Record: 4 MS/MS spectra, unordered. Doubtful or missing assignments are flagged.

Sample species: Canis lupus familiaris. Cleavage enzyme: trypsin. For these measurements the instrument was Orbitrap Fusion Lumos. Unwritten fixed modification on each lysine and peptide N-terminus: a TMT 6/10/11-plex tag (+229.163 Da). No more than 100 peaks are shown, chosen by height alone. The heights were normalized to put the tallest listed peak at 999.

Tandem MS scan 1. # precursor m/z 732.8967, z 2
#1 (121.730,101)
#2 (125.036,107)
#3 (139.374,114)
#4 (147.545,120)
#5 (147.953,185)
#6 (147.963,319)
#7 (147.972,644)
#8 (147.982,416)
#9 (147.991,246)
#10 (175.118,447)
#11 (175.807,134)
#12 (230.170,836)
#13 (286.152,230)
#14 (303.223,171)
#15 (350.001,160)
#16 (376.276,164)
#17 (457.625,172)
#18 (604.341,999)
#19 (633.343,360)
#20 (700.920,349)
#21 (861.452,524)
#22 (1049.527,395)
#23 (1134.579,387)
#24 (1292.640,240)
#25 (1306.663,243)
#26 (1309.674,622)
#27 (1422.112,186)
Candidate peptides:
1. TSSQLDTSIQR, 85%
Identified fragments: 175.118 = y(1) +R; 604.341 = y(5); 1134.579 = y(10); 633.343 = b(4); 861.452 = b(6) +LD; 1049.527 = b(8) +TS; 286.152 = y(2)-NH3; 303.223 = a(1); 230.170 = intact tag

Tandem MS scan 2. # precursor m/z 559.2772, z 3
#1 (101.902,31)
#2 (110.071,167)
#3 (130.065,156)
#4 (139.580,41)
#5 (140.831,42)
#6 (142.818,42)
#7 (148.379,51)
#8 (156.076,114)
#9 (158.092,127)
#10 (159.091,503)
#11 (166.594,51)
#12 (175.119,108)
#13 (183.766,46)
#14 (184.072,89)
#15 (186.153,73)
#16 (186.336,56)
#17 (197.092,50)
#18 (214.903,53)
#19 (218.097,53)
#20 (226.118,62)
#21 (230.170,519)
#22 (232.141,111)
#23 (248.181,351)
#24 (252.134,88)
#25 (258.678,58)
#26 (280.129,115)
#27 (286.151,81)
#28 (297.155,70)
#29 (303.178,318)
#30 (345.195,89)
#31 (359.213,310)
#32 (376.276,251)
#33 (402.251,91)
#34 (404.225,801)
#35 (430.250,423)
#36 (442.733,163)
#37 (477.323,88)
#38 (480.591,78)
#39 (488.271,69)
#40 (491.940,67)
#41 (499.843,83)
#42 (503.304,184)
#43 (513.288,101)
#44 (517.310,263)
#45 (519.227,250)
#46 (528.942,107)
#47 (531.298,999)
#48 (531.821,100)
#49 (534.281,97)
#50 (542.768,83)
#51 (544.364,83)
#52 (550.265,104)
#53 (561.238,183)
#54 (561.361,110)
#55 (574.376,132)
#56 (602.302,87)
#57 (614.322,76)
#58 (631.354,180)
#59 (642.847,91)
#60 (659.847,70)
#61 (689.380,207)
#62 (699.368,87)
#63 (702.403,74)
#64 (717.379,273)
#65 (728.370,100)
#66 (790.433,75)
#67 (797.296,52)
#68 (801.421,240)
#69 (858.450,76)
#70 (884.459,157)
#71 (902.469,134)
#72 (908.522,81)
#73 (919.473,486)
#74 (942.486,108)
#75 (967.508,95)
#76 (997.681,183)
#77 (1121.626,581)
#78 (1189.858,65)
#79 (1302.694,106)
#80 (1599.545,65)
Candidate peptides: not identified

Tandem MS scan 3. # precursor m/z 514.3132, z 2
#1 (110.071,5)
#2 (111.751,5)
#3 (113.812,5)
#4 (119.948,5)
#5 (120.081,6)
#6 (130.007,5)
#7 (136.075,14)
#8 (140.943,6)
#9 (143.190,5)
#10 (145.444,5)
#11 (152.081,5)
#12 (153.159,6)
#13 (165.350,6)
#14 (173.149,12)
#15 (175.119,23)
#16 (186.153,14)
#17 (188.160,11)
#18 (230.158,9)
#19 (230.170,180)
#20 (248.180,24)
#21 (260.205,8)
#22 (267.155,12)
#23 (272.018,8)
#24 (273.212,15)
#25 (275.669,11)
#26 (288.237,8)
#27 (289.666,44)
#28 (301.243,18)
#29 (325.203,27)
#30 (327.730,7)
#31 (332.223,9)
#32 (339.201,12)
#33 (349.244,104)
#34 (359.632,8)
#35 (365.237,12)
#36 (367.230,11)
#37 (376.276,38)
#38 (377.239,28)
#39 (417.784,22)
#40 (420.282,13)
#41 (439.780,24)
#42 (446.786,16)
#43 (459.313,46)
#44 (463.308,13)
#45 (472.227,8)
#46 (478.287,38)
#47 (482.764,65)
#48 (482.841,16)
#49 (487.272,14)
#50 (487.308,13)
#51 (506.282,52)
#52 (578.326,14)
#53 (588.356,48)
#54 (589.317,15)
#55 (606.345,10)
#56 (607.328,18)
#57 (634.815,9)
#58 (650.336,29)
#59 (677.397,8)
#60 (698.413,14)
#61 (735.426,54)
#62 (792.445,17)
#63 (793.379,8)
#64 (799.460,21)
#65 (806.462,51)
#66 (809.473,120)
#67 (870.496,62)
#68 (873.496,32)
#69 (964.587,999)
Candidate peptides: no peptide assigned

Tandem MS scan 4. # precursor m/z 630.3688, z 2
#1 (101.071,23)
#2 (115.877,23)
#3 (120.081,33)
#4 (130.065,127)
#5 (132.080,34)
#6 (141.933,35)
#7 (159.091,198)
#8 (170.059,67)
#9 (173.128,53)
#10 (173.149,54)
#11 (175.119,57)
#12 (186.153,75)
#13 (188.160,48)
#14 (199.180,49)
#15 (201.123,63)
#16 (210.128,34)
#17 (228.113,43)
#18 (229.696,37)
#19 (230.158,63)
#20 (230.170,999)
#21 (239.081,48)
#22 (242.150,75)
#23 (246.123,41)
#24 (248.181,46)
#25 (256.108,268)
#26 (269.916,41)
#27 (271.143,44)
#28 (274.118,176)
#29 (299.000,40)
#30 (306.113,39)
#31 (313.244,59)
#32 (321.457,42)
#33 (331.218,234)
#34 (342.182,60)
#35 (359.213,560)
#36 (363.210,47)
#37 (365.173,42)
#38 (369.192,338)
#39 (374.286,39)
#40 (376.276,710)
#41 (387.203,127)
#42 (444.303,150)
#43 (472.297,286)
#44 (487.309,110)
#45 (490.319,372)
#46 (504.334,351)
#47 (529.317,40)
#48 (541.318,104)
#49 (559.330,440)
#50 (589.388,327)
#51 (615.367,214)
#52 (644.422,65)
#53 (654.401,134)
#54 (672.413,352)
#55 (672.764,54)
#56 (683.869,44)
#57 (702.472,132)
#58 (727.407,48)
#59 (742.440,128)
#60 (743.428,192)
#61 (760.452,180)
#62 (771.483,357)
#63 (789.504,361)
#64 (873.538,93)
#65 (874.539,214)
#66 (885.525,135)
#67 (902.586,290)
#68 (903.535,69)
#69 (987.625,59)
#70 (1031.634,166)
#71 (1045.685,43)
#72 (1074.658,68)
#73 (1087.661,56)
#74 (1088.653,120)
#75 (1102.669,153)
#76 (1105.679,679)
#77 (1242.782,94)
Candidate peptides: unassigned